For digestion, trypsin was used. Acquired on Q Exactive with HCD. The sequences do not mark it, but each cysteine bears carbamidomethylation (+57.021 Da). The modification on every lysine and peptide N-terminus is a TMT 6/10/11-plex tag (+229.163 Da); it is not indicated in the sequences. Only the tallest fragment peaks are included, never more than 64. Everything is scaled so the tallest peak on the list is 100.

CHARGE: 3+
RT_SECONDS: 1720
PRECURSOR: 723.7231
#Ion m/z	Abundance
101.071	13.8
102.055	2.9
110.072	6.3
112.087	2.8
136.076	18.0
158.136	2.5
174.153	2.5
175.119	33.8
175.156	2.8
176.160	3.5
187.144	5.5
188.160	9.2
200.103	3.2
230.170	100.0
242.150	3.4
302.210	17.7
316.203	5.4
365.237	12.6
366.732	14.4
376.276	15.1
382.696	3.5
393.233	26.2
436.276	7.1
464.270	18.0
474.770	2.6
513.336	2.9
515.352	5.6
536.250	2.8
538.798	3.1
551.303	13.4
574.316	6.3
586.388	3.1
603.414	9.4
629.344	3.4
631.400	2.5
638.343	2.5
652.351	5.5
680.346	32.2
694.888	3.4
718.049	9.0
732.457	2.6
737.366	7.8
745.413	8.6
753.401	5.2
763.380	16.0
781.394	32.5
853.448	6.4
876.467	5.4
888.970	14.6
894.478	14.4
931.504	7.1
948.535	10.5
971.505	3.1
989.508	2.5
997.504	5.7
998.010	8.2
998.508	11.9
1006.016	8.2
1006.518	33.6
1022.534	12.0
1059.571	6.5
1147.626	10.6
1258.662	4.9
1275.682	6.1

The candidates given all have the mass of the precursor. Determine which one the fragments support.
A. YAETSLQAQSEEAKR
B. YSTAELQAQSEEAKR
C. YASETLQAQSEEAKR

Chosen: C (YASETLQAQSEEAKR). For the b and y ions, the match counts are 21 for A, 20 for B and 23 for C.

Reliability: secure
Fragment assignments:
| m/z | ion |
|---|---|
| 175.119 | y1 |
| 603.414 | y3 |
| 302.210 | y3 2+ |
| 732.457 | y4 |
| 366.732 | y4 2+ |
| 948.535 | y6 |
| 474.770 | y6 2+ |
| 538.798 | y7 2+ |
| 1147.626 | y8 |
| 574.316 | y8 2+ |
| 1275.682 | y9 |
| 638.343 | y9 2+ |
| 694.888 | y10 2+ |
| 745.413 | y11 2+ |
| 853.448 | y13 2+ |
| 888.970 | y14 2+ |
| 393.233 | b1 |
| 464.270 | b2 |
| 551.303 | b3 |
| 680.346 | b4 |
| 781.394 | b5 |
| 894.478 | b6 |
| 1022.534 | b7 |
| 515.352 | y2-NH3 |
| 586.388 | y3-NH3 |
| 931.504 | y6-NH3 |
| 1059.571 | y7-NH3 |
| 1258.662 | y9-NH3 |
| 629.344 | y9-H2O 2+ |
| 763.380 | b5-H2O |
| 876.467 | b6-H2O |
| 989.508 | b14-NH3 2+ |
| 365.237 | a1 |
| 436.276 | a2 |
| 652.351 | a4 |
| 753.401 | a5 |
| 718.049 | p-NH3 3+ |
| 200.103 | internal-QA |
| 242.150 | internal-LQ |
| 101.071 | immonium Q |
| 102.055 | immonium E |
| 112.087 | immonium R-NH3 |
| 136.076 | immonium Y |
| 230.170 | intact tag |